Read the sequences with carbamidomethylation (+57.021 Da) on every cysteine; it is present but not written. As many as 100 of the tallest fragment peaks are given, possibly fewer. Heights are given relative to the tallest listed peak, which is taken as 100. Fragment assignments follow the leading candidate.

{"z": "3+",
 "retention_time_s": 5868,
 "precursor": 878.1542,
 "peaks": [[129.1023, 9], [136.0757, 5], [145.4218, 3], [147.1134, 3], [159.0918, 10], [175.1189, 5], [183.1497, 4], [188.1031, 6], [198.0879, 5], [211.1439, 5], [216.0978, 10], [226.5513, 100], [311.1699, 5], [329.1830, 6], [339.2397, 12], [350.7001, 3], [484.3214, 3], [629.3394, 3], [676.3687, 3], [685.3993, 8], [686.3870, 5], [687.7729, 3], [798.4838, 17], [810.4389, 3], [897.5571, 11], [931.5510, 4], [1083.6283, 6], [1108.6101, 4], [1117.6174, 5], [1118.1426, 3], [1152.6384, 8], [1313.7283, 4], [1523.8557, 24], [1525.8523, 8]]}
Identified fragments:
y13	1523.86
y7	798.48
internal-PLK	339.24
y8	897.56
b2	216.10
imm. W	159.09
y6	685.40
y21^2	1152.64
a2	188.10
b3	329.18
y9	1083.63
b2-H2O	198.09
y1	175.12
internal-PL	211.14
b3-H2O	311.17
internal-PL-CO	183.15
y16^2	931.55
y11	1313.73
y20-NH3^2	1108.61
y4	484.32
Ranking: {"NTLAANGEPLKPLTEWVLSNPLVR": "probable, 90%"}
PTMs: none
Elemental formula: C119H194N32O35
Share of listed intensity explained: 50%
Bond coverage: 11 of 23
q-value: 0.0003
Residues whose order the peaks leave open: N1-T2, A4-E8, P9-K11, P12-L13, T14-E15, S19-N20, P21-V23

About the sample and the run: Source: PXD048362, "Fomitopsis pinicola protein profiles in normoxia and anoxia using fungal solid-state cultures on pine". Sample from Fomitopsis pinicola. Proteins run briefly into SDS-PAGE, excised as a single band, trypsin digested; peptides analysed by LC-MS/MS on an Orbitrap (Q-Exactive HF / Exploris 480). Enzyme used for proteolysis: trypsin. Tandem mass spectra were obtained on Orbitrap Exploris 480.